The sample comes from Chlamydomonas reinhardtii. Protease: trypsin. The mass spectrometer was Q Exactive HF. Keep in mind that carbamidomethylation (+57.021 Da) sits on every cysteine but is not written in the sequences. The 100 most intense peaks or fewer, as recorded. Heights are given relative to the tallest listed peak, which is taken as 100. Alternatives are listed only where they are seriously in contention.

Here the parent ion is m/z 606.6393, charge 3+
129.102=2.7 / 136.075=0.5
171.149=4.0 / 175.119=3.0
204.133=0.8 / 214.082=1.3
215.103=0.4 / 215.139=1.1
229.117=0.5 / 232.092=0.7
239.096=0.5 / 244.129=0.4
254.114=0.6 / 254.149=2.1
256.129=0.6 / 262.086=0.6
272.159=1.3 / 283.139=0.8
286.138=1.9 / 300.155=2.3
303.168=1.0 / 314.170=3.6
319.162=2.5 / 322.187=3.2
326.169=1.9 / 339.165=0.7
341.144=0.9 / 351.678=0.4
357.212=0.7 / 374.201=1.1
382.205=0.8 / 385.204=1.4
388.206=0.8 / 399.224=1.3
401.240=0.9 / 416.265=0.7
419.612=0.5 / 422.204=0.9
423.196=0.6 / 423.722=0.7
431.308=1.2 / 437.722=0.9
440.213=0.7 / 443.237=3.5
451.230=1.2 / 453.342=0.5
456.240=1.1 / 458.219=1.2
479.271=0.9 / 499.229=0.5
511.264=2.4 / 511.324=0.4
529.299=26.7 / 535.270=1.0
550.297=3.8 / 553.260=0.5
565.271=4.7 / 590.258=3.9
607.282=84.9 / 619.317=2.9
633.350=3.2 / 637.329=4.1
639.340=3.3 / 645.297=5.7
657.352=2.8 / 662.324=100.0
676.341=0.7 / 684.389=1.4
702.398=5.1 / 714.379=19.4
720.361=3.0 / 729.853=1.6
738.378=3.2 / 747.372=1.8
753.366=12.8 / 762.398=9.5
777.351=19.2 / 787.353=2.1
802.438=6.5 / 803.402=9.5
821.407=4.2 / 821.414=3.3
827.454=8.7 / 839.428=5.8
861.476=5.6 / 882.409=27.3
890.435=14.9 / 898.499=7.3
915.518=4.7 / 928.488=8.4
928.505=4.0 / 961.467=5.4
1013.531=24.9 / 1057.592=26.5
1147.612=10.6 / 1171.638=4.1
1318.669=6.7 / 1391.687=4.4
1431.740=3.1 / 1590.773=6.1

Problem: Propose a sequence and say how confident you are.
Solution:
* EAAKPASTTALDPNEFR (prob. 99%)

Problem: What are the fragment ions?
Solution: 175.12 y1, 244.13 a3, 254.11 b3-18, 256.13 int. PAS, 283.14 y4(2+), 300.16 int. ALD, 322.19 y2, 326.17 int. LDP, 341.14 int. PNE, 382.21 b4-18, 440.21 int. LDPN, 451.23 y3, 550.30 b6-18, 565.27 y4, 637.33 b7-18, 645.30 y5-17, 662.32 y5, 738.38 b8-18, 777.35 y6, 839.43 b9-18, 890.44 y7, 961.47 y8

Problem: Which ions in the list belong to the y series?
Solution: y1, y2, y3, y4, y5, y6, y7 and y8.